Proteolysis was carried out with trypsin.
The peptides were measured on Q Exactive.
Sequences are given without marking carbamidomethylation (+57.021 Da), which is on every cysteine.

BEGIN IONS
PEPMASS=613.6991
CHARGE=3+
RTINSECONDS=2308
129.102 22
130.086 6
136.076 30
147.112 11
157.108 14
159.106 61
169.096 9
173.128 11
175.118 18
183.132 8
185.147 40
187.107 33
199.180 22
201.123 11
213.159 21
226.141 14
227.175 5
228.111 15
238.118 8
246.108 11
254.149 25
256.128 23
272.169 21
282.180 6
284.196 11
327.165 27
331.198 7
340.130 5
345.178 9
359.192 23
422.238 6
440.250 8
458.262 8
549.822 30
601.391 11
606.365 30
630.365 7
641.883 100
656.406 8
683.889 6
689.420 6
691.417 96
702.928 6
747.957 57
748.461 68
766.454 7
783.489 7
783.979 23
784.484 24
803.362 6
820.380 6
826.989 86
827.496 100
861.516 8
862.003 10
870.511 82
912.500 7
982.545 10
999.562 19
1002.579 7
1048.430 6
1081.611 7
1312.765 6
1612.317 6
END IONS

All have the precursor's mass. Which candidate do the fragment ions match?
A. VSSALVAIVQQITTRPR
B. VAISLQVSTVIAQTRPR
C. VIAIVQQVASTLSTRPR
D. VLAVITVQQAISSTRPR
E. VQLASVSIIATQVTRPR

Select A (VSSALVAIVQQITTRPR). Count of matched b and y ions: 15 for A, 4 for B, 5 for C, 5 for D and 3 for E.

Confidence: 0.99
Peak annotations:
175.12 → y1
272.17 → y2
630.37 → y5
999.56 → y8
549.82 → y9 2+
606.37 → y10 2+
641.88 → y11 2+
691.42 → y12 2+
747.96 → y13 2+
783.49 → y14 2+
826.99 → y15 2+
870.51 → y16 2+
187.11 → b2
345.18 → b4
458.26 → b5
157.11 → y1-H2O
982.55 → y8-NH3
1081.61 → y9-NH3
861.52 → y16-H2O 2+
862.00 → y16-NH3 2+
169.10 → b2-H2O
256.13 → b3-H2O
327.17 → b4-H2O
440.25 → b5-H2O
213.16 → internal LV
246.11 → internal SSA
284.20 → internal ALV
359.19 → internal SSAL
748.46 → y13 2+ isotope
827.50 → y15 2+ isotope